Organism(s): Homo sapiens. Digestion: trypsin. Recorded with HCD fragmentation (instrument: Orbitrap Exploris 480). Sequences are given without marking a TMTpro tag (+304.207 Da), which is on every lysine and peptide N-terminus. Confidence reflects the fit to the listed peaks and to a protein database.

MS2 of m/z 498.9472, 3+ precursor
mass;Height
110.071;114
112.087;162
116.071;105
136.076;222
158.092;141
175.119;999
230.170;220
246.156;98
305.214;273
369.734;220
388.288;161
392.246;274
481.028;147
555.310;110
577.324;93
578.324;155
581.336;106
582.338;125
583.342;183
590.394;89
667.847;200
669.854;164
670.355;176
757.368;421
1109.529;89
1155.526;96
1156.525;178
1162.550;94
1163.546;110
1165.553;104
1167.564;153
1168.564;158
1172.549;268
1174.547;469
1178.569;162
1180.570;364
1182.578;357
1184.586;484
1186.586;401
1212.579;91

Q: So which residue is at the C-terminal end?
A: Arginine (R).

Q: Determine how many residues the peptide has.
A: 7 residues in total.

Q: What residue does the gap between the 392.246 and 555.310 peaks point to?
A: Taking the difference yields 163.064, in agreement with tyrosine (Y), residue mass 163.063.

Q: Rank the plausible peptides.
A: SYSDMKR
Confidence: confident, 99%

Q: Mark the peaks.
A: 175.119 is y1 | 757.368 is b4 | 392.246 is b1 | 305.214 is tag ion | 136.076 is immonium Y | 369.734 is y3++ | 112.087 is immonium R-NH3 | 158.092 is y1-NH3 | 555.310 is b2 | 590.394 is y2-NH3